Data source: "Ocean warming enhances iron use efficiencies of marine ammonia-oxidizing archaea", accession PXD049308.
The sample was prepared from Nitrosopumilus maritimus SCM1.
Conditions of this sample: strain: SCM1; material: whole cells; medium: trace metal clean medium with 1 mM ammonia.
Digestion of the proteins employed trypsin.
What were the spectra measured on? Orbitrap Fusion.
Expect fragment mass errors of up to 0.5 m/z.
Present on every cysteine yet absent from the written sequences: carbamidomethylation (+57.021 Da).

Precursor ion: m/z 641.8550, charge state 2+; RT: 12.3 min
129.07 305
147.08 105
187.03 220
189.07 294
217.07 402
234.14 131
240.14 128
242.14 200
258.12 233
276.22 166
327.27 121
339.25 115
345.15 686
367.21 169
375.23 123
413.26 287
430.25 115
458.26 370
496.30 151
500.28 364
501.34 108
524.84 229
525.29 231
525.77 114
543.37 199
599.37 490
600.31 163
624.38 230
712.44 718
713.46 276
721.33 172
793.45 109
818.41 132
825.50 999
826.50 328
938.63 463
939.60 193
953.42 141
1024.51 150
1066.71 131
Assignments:
- y7, 825.50
- y6, 712.44
- b3, 345.15
- y5, 599.37
- y8, 938.63
- b2, 217.07
- b4, 458.26
- y4, 500.28
- y7 13C, 826.50
- y1-H2O, 129.07
- a2, 189.07
- y3, 413.26
- y6 13C, 713.46
- y2-H2O, 258.12
- y9-H2O++, 524.84
- a5, 543.37
- y8 13C, 939.60
- y2, 276.22
- y5 13C, 600.31
- y9, 1066.71
- b3-H2O, 327.27
- a4, 430.25
- y4 13C, 501.34
- y1, 147.08
Best hit: SEQIILVSHEK
Est. probability: 0.99
Modifications: none | Theoretical neutral mass: 1281.6929 Da | Error: +2.0 ppm | Intensity explained: 75% | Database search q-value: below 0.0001 | From protein: SMC domain protein (Nmar_1213, A9A5V4) | Location: 771-781 | Protein's organism: Nitrosopumilus maritimus | Neutral mass: 1281.695 Da